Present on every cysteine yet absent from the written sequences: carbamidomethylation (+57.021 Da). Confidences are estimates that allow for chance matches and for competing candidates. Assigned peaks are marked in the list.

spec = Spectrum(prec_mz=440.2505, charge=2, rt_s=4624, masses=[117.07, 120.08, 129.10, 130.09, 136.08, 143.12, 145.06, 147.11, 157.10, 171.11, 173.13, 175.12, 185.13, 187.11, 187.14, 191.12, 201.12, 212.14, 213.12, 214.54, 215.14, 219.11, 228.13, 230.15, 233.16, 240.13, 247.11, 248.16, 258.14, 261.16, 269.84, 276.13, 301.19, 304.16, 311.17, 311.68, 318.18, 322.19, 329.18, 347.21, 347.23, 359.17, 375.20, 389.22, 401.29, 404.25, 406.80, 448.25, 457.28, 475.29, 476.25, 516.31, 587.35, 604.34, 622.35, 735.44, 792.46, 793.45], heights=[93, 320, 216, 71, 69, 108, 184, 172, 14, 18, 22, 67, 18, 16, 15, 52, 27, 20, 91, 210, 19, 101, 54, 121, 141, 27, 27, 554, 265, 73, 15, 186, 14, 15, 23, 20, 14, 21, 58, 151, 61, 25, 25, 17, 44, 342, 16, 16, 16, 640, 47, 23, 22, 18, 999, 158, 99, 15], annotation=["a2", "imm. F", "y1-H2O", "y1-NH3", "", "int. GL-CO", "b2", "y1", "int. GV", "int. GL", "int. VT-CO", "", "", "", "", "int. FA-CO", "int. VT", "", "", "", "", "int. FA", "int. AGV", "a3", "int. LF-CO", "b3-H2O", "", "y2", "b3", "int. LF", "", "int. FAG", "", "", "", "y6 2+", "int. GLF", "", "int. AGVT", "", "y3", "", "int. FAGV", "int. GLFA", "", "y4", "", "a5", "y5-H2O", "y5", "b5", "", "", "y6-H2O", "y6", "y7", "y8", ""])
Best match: SGLFAGVTK, confident, 99%
Molecular formula: C40H66N10O12 | Calculated monoisotopic mass: 878.4862 Da | Error: +0.3 ppm | Neutral mass: 878.486 Da | Order not fixed by the main ion series: none

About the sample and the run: Experimental condition: organism: microbial mat metagenome (Epsilon- and Gammaproteobacteria); material: filamentous microbial biofilm; setting: shallow-water marine gas vent, about 3 m depth; extract: total protein, Laemmli buffer and urea, in-gel trypsin digest; method: label-free nanoLC-MS/MS, C18, Q Exactive HF, data-dependent acquisition. Enzymatic digestion was performed using trypsin.